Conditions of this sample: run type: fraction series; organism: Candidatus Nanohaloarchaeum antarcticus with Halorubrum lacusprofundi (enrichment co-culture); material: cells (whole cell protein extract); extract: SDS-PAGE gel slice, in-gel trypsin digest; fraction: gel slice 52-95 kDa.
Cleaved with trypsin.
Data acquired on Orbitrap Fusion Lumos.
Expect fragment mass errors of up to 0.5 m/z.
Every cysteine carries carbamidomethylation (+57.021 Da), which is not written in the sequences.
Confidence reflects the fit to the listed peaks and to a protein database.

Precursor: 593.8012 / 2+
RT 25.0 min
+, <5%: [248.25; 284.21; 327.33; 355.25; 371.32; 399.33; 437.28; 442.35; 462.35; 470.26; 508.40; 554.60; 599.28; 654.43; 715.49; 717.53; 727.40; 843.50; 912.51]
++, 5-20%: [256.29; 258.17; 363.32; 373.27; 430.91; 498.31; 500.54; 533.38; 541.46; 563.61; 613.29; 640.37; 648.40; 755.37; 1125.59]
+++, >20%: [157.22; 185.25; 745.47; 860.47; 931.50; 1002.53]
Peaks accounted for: 248.25 = y2 +TK | 363.32 = y3 +D | 462.35 = y4 +V | 533.38 = y5 +A | 648.40 = y6 +D | 745.47 = y7 +P | 373.27 = y7++ | 860.47 = y8 +D | 430.91 = y8++ | 931.50 = y9 +A | 1002.53 = y10 +A | 185.25 = b2 +AL | 256.29 = b3 +A | 327.33 = b4 +A | 442.35 = b5 +D | 654.43 = b7 +PD | 727.40 = y7-H2O | 843.50 = y8-NH3 | 157.22 = a2
First choice: ALAADPDAVDTK
How sure: near certain, 99%
Modified residues: none
Molecular formula: C50H83N13O20
Monoisotopic mass: 1185.5877 Da
Mass error: +0.1 ppm
Matched intensity: 80%